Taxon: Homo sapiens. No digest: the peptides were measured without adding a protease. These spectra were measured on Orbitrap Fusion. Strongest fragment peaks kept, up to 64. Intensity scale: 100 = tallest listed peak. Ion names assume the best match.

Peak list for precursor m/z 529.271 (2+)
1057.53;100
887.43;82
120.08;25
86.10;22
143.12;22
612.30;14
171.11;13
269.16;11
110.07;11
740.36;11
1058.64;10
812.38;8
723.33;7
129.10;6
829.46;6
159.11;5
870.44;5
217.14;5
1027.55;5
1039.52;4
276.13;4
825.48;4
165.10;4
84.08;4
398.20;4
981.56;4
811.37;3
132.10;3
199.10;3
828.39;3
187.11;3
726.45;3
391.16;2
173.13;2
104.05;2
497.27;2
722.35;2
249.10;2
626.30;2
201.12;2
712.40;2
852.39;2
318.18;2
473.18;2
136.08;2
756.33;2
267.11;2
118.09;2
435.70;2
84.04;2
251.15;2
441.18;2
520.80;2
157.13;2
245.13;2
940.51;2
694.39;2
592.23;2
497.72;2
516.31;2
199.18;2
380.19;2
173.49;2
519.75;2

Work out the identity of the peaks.
parent (1057.53), y7 (887.43), Imm-F (120.08), Imm-L/I (86.10), a2 (143.12), y5 (612.30), b2 (171.11), y2 (269.16), Imm-H (110.07), y6 (740.36), y6-NH3 (723.33), int(FQ) (276.13), y3 (398.20), y1 (132.10), int(FQD) (391.16), y4 (497.27), y6-H2O (722.35), int(EH-H2O) (249.10), b3 (318.18), int(EH) (267.11), y7-NH3++ (435.70), Imm-E-H2O (84.04), y2-H2O (251.15), y3-H2O (380.19)

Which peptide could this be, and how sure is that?
AVFQDVEHL [firm, 99%]